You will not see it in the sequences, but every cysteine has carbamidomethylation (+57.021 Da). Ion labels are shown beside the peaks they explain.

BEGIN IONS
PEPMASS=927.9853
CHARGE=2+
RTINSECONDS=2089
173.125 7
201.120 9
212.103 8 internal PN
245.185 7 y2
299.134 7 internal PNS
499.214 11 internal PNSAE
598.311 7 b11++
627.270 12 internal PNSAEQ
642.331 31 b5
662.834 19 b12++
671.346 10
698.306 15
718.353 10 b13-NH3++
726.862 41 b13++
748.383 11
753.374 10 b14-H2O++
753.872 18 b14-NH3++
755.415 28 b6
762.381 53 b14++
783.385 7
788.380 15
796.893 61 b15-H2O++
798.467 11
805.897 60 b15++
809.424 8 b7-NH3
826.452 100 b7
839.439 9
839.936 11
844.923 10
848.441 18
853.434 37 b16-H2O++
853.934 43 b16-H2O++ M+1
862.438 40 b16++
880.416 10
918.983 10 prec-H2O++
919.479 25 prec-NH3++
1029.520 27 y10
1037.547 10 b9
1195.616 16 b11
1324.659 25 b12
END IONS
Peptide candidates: {"KRNQDLAPNSAEQASIL": 0.99}
PTMs: none
Formula: C77H131N25O28
Precursor error: -1.9 ppm
Intensity explained: 83%
Backbone bonds with an ion: 10 of 16
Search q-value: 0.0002
Order taken from the database: K1-D5, P8-N9, S10-A11

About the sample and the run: Source organism: Homo sapiens. Recorded for this sample: strain: HEK 293T; extract: chymotrypsin digest. Proteolysis was carried out with chymotrypsin. Instrument: Q Exactive, HCD.